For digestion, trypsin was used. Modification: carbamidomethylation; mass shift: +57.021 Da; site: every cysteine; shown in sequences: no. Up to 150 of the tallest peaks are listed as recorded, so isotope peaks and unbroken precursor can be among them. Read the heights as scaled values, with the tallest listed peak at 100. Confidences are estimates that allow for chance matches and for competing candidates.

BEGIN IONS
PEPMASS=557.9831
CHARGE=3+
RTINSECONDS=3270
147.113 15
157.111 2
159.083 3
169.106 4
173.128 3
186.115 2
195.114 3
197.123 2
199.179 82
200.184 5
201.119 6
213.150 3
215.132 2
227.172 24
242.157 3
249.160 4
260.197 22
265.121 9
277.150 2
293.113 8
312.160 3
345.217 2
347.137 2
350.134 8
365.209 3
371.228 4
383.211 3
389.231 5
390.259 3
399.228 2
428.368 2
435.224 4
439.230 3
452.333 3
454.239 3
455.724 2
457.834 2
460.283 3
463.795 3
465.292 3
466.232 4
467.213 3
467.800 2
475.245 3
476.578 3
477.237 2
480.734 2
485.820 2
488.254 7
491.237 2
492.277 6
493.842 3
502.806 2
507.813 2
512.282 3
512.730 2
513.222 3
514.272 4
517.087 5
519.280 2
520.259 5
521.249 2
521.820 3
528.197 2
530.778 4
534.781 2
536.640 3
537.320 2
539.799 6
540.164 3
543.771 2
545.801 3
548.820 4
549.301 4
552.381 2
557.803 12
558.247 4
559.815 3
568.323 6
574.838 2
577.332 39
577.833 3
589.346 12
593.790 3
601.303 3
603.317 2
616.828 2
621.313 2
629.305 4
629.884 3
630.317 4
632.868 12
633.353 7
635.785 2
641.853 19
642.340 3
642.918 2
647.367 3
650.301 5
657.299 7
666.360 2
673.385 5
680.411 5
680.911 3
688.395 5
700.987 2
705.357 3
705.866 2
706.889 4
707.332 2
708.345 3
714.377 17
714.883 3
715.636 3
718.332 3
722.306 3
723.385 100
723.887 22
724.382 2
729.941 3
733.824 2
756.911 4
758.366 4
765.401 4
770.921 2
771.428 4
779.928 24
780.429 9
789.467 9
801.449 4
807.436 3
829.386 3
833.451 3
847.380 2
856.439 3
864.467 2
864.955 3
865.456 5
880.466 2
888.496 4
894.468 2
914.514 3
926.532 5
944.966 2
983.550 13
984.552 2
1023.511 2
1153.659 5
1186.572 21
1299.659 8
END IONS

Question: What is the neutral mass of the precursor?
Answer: Result 1670.927 Da; calc: (m/z − 1.00728) × 3.

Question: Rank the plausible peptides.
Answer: LLYEGLGHTVTVEIK
Match confidence: very high, 99%

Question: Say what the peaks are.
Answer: 147.113 -> y1, 260.197 -> y2, 789.467 -> y7, 926.532 -> y8, 983.550 -> y9, 492.277 -> y9(2+), 548.820 -> y10(2+), 1153.659 -> y11, 577.332 -> y11(2+), 641.853 -> y12(2+), 723.385 -> y13(2+), 779.928 -> y14(2+), 227.172 -> b2, 519.280 -> b4, 371.228 -> y3-H2O, 186.115 -> y3-H2O(2+), 568.323 -> y11-H2O(2+), 714.377 -> y13-H2O(2+), 770.921 -> y14-H2O(2+), 865.456 -> b8-H2O, 633.353 -> b12-H2O(2+), 199.179 -> a2, 265.121 -> internal YE-CO, 293.113 -> internal YE, 350.134 -> internal YEG, 439.230 -> internal HTVT, 200.184 -> a2+i, 577.833 -> y11(2+)+i, 714.883 -> y13-H2O(2+)+i, 723.887 -> y13(2+)+i, 724.382 -> y13(2+)+2i, 771.428 -> y14-H2O(2+)+i, 780.429 -> y14(2+)+i, 984.552 -> y9+i

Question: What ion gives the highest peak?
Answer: mz=723.385; ion=y13(2+); description=the last 13 residues (YEGLGHTVTVEIK), charge 2+

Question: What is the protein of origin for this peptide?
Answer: Small nuclear ribonucleoprotein Sm D3 (TGME49_309740, A0A125YS35), residues 10 to 24.

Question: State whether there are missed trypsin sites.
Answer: No missed sites.

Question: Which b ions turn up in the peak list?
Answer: b2 and b4.